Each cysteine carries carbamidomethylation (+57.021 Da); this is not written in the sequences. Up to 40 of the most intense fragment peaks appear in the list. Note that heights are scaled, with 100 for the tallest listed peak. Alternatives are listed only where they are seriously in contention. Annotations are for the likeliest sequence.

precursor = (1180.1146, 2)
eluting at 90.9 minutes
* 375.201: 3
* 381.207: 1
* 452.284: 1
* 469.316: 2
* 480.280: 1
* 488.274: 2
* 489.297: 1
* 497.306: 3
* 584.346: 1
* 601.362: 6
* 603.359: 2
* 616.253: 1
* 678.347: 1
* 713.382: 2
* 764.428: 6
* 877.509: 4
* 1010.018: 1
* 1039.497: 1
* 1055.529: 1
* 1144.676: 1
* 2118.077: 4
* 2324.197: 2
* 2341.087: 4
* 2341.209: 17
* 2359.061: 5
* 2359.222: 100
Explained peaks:
y3	375.20
b4-NH3	381.21
b5-NH3	480.28
y4	488.27
b5	497.31
b6	584.35
y5	601.36
b7	713.38
y6	764.43
y7	877.51
y18^2+	1010.02
b10	1055.53
y10	1144.68
y19	2118.08
precursor	2359.22
Match: QLVGVSEQDVCGPLLYLINNK - 99%
Calculated mass: 2358.2253 Da
Mass error: -4.5 ppm
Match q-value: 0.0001

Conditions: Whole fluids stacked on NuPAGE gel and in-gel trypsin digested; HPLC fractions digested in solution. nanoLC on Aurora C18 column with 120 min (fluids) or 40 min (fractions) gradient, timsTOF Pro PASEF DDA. Protein cleavage by trypsin. Instrument = timsTOF Pro.